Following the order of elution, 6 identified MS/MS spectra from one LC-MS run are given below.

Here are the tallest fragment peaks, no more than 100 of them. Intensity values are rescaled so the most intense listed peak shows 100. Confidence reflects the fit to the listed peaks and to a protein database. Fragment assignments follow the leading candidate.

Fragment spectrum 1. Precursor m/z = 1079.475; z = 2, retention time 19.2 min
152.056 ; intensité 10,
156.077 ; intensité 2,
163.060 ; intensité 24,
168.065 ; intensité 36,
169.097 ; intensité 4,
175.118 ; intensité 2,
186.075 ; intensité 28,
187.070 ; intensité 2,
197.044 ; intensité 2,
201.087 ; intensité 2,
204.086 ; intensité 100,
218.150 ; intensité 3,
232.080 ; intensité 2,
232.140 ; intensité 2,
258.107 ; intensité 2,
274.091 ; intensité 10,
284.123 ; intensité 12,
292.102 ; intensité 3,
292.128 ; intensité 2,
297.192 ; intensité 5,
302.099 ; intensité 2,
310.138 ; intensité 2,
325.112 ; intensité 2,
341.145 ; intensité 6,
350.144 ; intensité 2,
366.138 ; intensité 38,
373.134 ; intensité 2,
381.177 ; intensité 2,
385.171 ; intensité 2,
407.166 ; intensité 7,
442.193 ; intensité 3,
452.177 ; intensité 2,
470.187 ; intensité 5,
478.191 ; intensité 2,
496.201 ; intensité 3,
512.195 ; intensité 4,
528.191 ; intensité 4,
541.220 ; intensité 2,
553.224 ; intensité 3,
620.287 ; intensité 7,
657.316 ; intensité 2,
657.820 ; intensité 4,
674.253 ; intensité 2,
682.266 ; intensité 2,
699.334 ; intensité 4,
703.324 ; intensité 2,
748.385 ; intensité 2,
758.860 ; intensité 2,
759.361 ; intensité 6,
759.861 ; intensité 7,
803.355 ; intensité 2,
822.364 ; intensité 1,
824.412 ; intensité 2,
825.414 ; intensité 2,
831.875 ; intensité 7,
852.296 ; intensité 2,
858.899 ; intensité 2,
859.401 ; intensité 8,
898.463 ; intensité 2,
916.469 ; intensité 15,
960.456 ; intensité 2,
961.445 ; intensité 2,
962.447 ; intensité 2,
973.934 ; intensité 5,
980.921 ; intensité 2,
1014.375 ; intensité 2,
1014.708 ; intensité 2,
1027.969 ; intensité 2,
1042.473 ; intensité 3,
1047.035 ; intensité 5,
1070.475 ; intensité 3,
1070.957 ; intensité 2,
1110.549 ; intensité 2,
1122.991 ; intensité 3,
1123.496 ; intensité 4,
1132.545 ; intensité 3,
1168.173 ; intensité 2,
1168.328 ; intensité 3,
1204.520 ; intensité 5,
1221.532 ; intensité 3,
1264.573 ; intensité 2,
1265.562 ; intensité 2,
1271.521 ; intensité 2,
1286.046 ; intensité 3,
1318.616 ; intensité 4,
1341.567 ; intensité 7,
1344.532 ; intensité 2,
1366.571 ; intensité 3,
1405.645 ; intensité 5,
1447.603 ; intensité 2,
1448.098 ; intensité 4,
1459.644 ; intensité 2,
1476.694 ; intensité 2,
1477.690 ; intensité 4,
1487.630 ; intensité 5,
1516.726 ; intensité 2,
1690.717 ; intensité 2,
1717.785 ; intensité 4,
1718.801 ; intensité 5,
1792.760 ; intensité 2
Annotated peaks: 218.150 = y2, 620.287 = y6, 748.385 = y7, 916.469 = y9, 1132.545 = y11, 1318.616 = y13, 1405.645 = y14, 703.324 = y14^2, 1476.694 = y15, 803.355 = y16^2, 831.875 = y17^2, 310.138 = b3, 381.177 = b4, 496.201 = b5, 553.224 = b6, 682.266 = b7, 898.463 = y9-H2O, 1459.644 = y15-NH3, 292.128 = b3-H2O, 478.191 = b5-H2O, 1070.475 = precursor-H2O^2, 1070.957 = precursor-NH3^2, 1477.690 = y15 iso1
Best hit: [Gln->pyro-Glu]-QTPADGEASGESEPAKGSEEAK (0.90)
Formula: C87H136N24O40
Share of listed intensity explained: 15%
Bond coverage: 12 of 21
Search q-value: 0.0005
Precursor neutral mass: 2156.935 Da

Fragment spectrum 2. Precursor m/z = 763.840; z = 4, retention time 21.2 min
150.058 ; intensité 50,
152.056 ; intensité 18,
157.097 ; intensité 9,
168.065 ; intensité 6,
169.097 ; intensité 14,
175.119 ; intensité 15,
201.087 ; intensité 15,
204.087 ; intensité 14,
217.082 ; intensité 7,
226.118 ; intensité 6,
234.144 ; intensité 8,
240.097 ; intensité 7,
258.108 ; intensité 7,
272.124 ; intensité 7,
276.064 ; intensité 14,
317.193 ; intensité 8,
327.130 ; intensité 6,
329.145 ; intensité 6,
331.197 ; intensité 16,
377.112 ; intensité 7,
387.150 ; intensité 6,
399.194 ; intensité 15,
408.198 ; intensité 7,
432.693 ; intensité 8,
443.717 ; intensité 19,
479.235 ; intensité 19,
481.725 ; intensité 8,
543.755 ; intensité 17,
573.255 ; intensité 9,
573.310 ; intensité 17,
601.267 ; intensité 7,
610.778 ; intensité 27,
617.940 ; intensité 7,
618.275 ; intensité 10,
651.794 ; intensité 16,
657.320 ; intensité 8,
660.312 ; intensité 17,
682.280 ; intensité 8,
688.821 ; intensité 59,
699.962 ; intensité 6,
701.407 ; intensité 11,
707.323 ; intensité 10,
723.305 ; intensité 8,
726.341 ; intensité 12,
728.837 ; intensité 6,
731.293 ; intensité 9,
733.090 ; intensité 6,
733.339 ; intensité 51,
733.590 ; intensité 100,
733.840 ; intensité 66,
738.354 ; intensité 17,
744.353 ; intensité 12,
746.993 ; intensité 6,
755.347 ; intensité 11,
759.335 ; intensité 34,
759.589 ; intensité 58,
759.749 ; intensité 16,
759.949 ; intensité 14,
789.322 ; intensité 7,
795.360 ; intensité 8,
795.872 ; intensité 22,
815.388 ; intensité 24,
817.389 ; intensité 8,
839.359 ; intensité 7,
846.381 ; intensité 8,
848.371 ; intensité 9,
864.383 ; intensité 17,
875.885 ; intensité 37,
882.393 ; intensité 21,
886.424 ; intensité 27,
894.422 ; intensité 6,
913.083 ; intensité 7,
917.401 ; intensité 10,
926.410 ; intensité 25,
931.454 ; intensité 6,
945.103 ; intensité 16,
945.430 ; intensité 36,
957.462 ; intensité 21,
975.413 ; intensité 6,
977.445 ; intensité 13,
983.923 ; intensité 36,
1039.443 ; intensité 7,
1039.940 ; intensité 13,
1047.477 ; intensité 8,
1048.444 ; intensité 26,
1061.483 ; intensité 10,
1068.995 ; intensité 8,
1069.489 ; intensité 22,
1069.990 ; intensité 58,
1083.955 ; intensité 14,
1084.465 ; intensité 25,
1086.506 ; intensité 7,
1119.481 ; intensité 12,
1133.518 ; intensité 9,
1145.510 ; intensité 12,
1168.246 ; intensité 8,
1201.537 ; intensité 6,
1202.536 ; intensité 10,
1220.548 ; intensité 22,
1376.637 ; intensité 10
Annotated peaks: 175.119 = y1, 317.193 = y3, 573.310 = y6, 701.407 = y7, 931.454 = y9, 1133.518 = y11, 1220.548 = y12, 610.778 = y12^2, 660.312 = y13^2, 1376.637 = y14, 688.821 = y14^2, 738.354 = y15^2, 795.872 = y16^2, 875.885 = y17^2, 926.410 = y18^2, 617.940 = y18^3, 983.923 = y19^2, 1048.444 = y20^2, 1083.955 = y21^2, 1119.481 = y22^2, 975.413 = y29^3, 657.320 = b6, 744.353 = b7, 815.388 = b8, 408.198 = b8^2, 886.424 = b9, 443.717 = b9^2, 957.462 = b10, 479.235 = b10^2, 1086.506 = b11, 543.755 = b11^2, 1201.537 = b12, 601.267 = b12^2, 651.794 = b13^2, 789.322 = b15^2, 1202.536 = y12-H2O, 917.401 = y18-H2O^2, 1039.443 = y20-H2O^2, 1039.940 = y20-NH3^2, 726.341 = b7-H2O, 399.194 = b8-H2O^2, 759.335 = precursor-H2O^4, 759.589 = precursor-NH3^4, 157.097 = VG internal, 201.087 = AE internal, 217.082 = DT internal, 240.097 = EQ-H2O internal, 258.108 = EQ internal, 272.124 = AAE internal, 276.064 = C[Carbamidomethyl]D internal, 329.145 = EQA internal, 377.112 = DTC[Carbamidomethyl] internal, 387.150 = EEQ internal, 618.275 = y18^3 iso1, 1084.465 = y21^2 iso1
Best hit: KEEQAASAAAEDTC[Carbamidomethyl]DVGVSSDDDKGAQAAR (0.99)
Formula: C119H194N38O54S
Share of listed intensity explained: 54%
Bond coverage: 20 of 29
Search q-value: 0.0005
Precursor neutral mass: 3051.331 Da

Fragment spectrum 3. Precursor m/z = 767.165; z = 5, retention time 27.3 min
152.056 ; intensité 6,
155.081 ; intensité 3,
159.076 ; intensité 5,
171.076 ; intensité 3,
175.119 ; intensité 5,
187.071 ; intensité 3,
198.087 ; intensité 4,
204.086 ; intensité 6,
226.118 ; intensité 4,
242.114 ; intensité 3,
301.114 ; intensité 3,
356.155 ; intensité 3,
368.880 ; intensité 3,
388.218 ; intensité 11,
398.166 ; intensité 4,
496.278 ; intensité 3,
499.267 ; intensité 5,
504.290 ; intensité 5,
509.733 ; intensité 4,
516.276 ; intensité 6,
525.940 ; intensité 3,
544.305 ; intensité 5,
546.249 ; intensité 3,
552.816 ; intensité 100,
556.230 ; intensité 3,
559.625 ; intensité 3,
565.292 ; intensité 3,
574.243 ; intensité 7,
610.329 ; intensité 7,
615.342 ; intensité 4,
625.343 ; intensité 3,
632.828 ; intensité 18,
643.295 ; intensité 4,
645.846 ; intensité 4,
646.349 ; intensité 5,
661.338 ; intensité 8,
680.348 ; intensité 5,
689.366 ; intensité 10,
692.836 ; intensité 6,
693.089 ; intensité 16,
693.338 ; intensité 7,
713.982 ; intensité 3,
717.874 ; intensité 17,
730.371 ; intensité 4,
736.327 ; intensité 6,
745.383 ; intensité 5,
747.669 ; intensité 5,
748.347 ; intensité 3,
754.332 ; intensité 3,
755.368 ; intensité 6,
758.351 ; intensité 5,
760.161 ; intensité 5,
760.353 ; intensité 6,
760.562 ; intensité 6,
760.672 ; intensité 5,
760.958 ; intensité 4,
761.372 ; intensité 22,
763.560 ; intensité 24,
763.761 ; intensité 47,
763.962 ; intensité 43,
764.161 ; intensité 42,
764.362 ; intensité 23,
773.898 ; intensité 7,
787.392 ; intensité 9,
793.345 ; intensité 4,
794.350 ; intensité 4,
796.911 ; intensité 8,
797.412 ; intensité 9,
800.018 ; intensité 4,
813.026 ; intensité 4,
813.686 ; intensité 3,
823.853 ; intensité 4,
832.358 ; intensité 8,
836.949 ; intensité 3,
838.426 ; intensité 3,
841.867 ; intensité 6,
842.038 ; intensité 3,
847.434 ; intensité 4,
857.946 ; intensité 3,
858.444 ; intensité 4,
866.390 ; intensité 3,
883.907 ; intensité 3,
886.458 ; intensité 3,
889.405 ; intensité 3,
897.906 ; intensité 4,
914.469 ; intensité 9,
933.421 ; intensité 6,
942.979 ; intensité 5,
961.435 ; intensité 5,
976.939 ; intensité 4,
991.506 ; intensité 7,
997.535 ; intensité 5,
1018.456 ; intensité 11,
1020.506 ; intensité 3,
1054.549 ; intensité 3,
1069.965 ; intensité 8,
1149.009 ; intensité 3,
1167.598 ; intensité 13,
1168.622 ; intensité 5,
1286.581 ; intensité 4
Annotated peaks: 175.119 = y1, 504.290 = y10^2, 552.816 = y11^2, 368.880 = y11^3, 610.329 = y12^2, 645.846 = y13^2, 689.366 = y14^2, 717.874 = y15^2, 796.911 = y17^2, 847.434 = y18^2, 565.292 = y18^3, 574.243 = b5, 754.332 = b14^2, 897.906 = b17^2, 933.421 = b18^2, 976.939 = b19^2, 1069.965 = b21^2, 1149.009 = b23^2, 800.018 = b24^3, 544.305 = y11-NH3^2, 838.426 = y18-H2O^2, 556.230 = b5-H2O, 832.358 = b16-H2O^2, 546.249 = a5, 763.560 = precursor-H2O^5, 763.761 = precursor-NH3^5, 646.349 = y13^2 iso1, 763.962 = precursor-NH3^5 iso1, 764.161 = precursor-NH3^5 iso2, 764.362 = precursor-NH3^5 iso3, 797.412 = y17^2 iso1
Best hit: MGFTHPPGHLSGC[Carbamidomethyl]QSSLASGETGTGSADPPGGPRPGLTR (0.90)
Formula: C160H251N51O55S2
Share of listed intensity explained: 53%
Bond coverage: 15 of 38
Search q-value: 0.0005
Precursor neutral mass: 3830.789 Da

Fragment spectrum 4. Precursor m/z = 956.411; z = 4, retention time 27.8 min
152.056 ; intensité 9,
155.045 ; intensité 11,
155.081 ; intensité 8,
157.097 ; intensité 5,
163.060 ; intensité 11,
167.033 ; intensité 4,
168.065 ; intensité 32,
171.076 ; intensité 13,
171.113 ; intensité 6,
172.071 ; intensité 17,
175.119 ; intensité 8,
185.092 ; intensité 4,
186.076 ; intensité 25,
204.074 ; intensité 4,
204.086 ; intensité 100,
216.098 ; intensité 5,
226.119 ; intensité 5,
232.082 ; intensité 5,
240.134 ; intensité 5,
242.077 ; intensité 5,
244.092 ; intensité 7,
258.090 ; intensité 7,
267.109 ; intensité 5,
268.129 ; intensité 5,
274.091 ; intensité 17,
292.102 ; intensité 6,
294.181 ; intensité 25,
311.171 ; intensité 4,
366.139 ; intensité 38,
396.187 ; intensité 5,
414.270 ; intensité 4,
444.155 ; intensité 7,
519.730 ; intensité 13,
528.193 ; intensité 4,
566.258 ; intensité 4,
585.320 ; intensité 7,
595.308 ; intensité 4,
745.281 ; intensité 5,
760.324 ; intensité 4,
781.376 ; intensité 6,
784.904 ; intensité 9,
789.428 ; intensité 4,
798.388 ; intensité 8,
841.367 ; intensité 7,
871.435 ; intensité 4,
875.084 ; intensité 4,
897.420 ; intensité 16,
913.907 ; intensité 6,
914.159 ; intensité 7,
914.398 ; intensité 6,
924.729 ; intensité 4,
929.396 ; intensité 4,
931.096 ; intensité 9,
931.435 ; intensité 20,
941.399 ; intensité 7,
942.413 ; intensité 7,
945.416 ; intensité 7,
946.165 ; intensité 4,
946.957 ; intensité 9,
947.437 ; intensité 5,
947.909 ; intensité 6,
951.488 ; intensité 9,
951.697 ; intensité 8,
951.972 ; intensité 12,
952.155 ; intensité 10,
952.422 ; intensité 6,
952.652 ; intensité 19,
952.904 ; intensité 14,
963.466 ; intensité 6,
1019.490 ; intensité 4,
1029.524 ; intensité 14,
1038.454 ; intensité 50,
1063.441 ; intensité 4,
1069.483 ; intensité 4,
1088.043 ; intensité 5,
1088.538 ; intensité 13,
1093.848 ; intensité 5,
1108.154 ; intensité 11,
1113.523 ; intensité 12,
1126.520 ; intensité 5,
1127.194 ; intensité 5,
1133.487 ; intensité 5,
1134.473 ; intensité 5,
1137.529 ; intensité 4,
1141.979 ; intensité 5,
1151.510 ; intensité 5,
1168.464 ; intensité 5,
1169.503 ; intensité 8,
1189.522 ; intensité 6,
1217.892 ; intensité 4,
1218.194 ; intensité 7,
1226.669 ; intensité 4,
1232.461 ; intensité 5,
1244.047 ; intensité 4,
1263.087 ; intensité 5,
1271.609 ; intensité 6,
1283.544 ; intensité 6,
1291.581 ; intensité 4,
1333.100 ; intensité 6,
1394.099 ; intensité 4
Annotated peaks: 294.181 = y2, 595.308 = y5, 781.376 = y7, 941.399 = y8, 1038.454 = y9, 519.730 = y9^2, 1169.503 = y10, 1283.544 = y11, 760.324 = y19^3, 1069.483 = y27^3, 172.071 = b2, 841.367 = b15^2, 1141.979 = b20^2, 155.045 = b2-NH3, 242.077 = b3-NH3, 1133.487 = b20-NH3^2, 952.155 = precursor-NH3^4, 444.155 = PC[Carbamidomethyl]GE internal
Best hit: GNSDQDSFLHENSLHQEESQKENMPC[Carbamidomethyl]GETAEFK (0.90)
Formula: C157H236N46O62S2
Share of listed intensity explained: 21%
Bond coverage: 12 of 32
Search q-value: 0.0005
Precursor neutral mass: 3821.615 Da

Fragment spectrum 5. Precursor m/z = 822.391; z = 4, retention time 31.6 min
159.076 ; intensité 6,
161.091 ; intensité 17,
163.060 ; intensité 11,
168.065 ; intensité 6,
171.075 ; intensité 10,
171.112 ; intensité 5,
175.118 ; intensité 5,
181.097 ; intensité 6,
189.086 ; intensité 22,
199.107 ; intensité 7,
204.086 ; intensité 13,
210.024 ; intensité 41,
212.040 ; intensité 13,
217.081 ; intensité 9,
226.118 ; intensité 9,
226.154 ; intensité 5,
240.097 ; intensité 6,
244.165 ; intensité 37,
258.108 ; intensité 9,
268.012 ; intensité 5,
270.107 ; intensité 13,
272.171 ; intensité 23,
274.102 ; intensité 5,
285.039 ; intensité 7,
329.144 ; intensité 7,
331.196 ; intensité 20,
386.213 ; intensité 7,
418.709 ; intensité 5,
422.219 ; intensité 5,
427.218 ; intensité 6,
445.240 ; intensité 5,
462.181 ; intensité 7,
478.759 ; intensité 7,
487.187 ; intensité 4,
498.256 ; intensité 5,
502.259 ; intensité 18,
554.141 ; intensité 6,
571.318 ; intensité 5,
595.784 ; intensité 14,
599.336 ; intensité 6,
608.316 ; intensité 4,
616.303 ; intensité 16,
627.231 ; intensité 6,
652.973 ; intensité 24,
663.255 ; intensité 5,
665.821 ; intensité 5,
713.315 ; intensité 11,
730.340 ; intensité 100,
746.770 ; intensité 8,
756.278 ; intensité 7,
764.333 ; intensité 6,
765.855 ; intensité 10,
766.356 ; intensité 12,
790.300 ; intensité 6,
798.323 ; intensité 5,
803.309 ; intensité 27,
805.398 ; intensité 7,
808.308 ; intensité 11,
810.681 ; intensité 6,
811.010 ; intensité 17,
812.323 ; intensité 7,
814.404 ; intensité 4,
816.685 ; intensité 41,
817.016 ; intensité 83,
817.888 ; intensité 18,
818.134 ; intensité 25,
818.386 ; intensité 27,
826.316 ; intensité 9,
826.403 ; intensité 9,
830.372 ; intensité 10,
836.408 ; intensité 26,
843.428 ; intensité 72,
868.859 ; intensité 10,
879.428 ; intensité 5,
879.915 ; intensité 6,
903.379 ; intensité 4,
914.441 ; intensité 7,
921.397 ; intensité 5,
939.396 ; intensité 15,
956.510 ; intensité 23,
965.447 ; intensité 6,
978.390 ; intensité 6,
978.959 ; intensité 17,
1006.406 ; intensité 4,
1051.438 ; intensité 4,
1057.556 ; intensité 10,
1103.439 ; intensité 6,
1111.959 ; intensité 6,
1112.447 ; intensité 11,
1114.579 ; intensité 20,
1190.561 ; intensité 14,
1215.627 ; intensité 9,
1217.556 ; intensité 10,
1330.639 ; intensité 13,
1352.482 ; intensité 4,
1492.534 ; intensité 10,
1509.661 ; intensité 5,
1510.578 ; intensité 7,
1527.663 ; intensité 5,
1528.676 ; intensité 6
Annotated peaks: 175.118 = y1, 836.408 = y7, 418.709 = y7^2, 965.447 = y8, 1190.561 = y10, 595.784 = y10^2, 730.340 = y13^2, 765.855 = y14^2, 830.372 = y15^2, 879.915 = y16^2, 978.959 = y18^2, 652.973 = y18^3, 217.081 = b2, 1217.556 = b11, 1330.639 = b12, 665.821 = b12^2, 814.404 = b15^2, 914.441 = b17^2, 805.398 = b15-H2O^2, 189.086 = a2, 817.888 = precursor-H2O^4, 818.134 = precursor-NH3^4, 226.118 = APG internal, 270.107 = PGD internal, 274.102 = EGS internal, 427.218 = DLPT internal, 498.256 = PTVEA internal, 766.356 = y14^2 iso1, 818.386 = precursor-NH3^4 iso1
Best hit: SEEEGSLKLEDLPTVEAPGDPQEPQNNAHR (0.90)
Formula: C137H216N40O54
Share of listed intensity explained: 34%
Bond coverage: 11 of 29
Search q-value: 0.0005
Precursor neutral mass: 3285.535 Da

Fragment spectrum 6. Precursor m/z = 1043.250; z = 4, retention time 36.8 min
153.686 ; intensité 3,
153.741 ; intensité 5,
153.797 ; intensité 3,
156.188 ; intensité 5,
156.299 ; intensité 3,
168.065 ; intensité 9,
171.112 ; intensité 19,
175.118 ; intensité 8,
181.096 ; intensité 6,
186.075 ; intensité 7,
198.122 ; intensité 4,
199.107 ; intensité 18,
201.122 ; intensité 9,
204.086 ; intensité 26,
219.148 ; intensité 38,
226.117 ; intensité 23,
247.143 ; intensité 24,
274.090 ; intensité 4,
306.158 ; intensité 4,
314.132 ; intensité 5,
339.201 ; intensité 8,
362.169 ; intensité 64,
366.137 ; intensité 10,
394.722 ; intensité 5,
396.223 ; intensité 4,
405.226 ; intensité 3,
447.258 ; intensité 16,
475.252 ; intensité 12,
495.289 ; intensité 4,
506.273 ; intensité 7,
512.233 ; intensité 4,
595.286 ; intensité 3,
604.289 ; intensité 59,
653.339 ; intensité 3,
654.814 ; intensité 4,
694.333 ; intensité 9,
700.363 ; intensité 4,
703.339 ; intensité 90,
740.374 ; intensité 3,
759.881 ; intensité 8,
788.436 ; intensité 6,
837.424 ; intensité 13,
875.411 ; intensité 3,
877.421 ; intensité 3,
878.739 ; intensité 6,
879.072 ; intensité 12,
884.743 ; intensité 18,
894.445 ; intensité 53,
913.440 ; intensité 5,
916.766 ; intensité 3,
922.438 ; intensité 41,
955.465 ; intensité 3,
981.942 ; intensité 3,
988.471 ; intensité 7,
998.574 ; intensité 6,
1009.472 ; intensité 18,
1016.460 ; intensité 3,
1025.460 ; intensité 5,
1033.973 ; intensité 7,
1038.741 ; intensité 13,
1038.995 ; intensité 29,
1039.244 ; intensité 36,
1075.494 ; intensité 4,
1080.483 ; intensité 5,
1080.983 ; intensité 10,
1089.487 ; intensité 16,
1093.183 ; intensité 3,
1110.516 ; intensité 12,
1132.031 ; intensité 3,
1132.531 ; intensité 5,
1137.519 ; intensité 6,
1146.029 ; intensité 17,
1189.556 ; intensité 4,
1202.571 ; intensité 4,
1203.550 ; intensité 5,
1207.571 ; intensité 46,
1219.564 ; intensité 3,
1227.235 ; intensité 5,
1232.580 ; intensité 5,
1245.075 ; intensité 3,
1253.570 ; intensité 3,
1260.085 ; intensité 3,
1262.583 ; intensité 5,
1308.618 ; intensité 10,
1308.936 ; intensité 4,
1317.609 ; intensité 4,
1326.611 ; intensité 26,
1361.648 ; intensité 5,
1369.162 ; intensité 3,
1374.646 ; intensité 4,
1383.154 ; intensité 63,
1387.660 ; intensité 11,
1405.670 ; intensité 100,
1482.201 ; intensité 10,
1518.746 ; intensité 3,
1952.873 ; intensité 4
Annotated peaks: 175.118 = y1, 306.158 = y2, 405.226 = y3, 506.273 = y4, 653.339 = y5, 740.374 = y6, 837.424 = y7, 894.445 = y8, 1009.472 = y9, 1110.516 = y10, 1207.571 = y11, 604.289 = y11^2, 1308.618 = y12, 654.814 = y12^2, 1405.670 = y13, 703.339 = y13^2, 1518.746 = y14, 759.881 = y14^2, 988.471 = y18^2, 1232.580 = y34^3, 247.143 = b2, 362.169 = b3, 475.252 = b4, 700.363 = b6, 1262.583 = b23^2, 1326.611 = b24^2, 884.743 = b24^3, 1383.154 = b25^2, 922.438 = b25^3, 1482.201 = b27^2, 877.421 = y8-NH3, 1189.556 = y11-H2O, 595.286 = y11-H2O^2, 1387.660 = y13-H2O, 694.333 = y13-H2O^2, 1253.570 = b23-H2O^2, 1317.609 = b24-H2O^2, 1374.646 = b25-NH3^2, 219.148 = a2, 447.258 = a4, 1038.741 = precursor-H2O^4, 1038.995 = precursor-NH3^4, 171.112 = LG internal, 181.096 = PT-H2O internal, 198.122 = PQ-CO internal, 199.107 = PT internal, 201.122 = TV internal, 226.117 = PQ internal, 314.132 = PTD internal, 339.201 = IPQ internal, 396.223 = PQLG internal, 495.289 = PQLGV internal, 512.233 = PTPTD internal, 1039.244 = precursor-NH3^4 iso1
Best hit: FVDIPQLGVSDKENNSAHNEQNSQIPTPTDGPSFTVMR (0.99)
Formula: C178H277N51O63S
Share of listed intensity explained: 80%
Bond coverage: 20 of 37
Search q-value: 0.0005
Precursor neutral mass: 4168.971 Da

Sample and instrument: Digested with trypsin. The data were collected using HCD fragmentation.